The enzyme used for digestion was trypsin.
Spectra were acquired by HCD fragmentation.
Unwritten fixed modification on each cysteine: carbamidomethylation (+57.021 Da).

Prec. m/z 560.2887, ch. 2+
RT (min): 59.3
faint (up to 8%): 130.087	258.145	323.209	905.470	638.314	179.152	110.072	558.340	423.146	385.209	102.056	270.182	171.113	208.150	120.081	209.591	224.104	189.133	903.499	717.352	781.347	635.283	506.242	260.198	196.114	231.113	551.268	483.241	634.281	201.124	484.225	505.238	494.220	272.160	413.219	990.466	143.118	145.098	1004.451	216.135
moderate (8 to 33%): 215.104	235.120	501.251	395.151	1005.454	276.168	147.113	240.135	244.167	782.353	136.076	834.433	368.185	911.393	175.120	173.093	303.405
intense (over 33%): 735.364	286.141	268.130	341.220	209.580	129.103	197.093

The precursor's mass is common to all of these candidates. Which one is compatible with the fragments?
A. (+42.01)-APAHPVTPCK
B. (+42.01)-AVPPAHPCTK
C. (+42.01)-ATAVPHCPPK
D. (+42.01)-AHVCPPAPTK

Answer: C
Matched b and y ions by option: 2 for A, 2 for B, 12 for C and 1 for D.

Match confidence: secure, 99%
Explained peaks:
147.113 → y_1
244.167 → y_2
341.220 → y_3
501.251 → y_4
638.314 → y_5
735.364 → y_6
368.185 → y_6^2
834.433 → y_7
905.470 → y_8
215.104 → b_2
286.141 → b_3
385.209 → b_4
129.103 → y_1-H2O
130.087 → y_1-NH3
323.209 → y_3-H2O
483.241 → y_4-H2O
484.225 → y_4-NH3
197.093 → b_2-H2O
268.130 → b_3-H2O
258.145 → a_3
143.118 → int(AV-CO)
145.098 → int(TA-CO)
171.113 → int(AV)
173.093 → int(TA)
235.120 → int(PH)
272.160 → int(TAV)
395.151 → int(PHC)
494.220 → int(VPHC)
110.072 → immonium H